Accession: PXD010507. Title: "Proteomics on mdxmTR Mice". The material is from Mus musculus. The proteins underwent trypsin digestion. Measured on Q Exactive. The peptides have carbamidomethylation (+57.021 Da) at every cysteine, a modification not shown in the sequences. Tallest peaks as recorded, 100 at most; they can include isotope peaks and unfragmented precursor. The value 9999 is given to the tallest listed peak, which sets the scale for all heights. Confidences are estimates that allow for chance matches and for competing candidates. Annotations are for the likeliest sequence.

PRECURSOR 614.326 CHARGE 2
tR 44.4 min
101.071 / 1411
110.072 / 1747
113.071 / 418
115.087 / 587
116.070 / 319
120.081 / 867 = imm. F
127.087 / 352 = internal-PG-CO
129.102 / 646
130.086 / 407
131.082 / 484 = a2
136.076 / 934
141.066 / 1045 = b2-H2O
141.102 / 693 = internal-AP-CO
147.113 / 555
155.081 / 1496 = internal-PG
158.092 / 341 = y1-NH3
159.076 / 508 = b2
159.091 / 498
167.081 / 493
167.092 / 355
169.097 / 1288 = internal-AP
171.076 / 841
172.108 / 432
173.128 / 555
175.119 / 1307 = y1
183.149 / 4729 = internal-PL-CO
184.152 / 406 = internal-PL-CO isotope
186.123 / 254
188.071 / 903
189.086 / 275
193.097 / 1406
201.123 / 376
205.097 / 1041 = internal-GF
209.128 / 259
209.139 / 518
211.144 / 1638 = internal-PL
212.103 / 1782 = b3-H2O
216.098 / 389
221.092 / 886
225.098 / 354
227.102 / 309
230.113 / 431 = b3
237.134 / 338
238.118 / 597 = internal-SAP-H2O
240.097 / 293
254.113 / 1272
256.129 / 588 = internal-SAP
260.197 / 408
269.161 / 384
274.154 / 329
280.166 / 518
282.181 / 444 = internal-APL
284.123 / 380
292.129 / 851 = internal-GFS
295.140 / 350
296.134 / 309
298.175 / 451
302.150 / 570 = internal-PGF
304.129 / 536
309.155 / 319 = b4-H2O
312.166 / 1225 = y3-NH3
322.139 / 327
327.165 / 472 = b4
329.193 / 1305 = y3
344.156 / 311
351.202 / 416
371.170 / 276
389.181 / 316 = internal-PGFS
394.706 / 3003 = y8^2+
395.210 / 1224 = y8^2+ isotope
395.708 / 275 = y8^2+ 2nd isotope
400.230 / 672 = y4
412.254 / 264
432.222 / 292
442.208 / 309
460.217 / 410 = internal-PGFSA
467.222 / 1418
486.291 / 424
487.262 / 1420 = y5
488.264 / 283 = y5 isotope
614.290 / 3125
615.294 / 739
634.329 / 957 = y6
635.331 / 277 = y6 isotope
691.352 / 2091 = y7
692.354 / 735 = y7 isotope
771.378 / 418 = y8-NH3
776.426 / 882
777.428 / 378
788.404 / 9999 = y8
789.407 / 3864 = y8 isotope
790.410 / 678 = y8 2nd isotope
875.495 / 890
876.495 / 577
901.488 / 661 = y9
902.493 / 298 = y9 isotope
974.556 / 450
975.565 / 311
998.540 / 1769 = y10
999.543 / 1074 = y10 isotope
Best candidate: ASAPLPGFSAPGR (very high)
Molecular formula: C55H86N16O16
Calculated monoisotopic mass: 1226.6408 Da
Explained intensity: 63%
Backbone bonds with an ion: 10 of 12
From protein: Heat shock protein beta-6 (Hspb6, Q5EBG6)
Location: 15-27
Observed mass: 1226.637 Da
Residues the ladder does not order: A1-S2, P11-G12